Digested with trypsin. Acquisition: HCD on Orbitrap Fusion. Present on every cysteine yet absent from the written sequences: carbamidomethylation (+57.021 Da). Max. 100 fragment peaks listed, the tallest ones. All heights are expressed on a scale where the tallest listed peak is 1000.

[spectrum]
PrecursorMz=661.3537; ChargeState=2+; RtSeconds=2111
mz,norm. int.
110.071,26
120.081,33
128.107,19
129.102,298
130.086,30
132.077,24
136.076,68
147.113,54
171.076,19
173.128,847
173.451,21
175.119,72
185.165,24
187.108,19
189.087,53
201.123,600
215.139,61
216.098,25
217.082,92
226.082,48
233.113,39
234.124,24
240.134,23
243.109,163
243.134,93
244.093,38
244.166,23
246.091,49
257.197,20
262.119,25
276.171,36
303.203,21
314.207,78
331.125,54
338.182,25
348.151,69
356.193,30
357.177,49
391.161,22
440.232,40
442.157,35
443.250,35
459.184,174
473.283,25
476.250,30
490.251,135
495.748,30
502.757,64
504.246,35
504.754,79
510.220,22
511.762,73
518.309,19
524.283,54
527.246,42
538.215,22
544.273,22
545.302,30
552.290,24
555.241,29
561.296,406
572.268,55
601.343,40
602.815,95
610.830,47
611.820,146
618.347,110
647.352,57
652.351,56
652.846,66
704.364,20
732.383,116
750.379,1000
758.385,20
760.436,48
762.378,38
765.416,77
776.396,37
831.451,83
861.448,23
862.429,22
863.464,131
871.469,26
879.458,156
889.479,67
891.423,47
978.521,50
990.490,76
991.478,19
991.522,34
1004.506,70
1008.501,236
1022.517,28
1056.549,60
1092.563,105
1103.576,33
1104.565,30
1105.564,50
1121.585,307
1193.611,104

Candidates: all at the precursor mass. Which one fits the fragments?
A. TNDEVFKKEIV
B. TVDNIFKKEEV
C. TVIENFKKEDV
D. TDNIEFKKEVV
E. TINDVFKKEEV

C
Ion matches (b and y): 4 for A, 5 for B, 17 for C, 5 for D and 3 for E.

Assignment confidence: high
Matched peaks: y2 at 233.113, y4 at 490.251, y5 at 618.347, y6 at 765.416, y7 at 879.458, y7^2 at 440.232, y8 at 1008.501, y8^2 at 504.754, y9 at 1121.585, y9^2 at 561.296, y10^2 at 610.830, b2 at 201.123, b3 at 314.207, b4 at 443.250, b6 at 704.364, b9^2 at 545.302, b10^2 at 602.815, y7-H2O at 861.448, y7-NH3 at 862.429, y8-H2O at 990.490, y8-NH3 at 991.478, y8-H2O^2 at 495.748, y9-H2O at 1103.576, y9-NH3 at 1104.565, y9-H2O^2 at 552.290, a2 at 173.128, p-H2O^2 at 652.351, p-NH3^2 at 652.846, internal IE-CO at 215.139, internal EN-CO at 216.098, internal EN-H2O at 226.082, internal NF-CO at 234.124, internal IE at 243.134, internal EN at 244.093, internal KK at 257.197, internal NF at 262.119, internal FK at 276.171, internal IEN at 357.177, internal ENF at 391.161, internal IENF at 504.246, internal NFKK at 518.309, imm F at 120.081
Further peaks fit a co-eluting peptide: SENQIPESVYR, 2+, precursor 661.32. Ions: y1 at 175.119, b2 at 217.082, b3 at 331.125, y2 at 338.182, b4 at 459.184, y4 at 524.283, b5 at 572.268, y6 at 750.379, y7 at 863.464, y8 at 991.522, y9 at 1105.564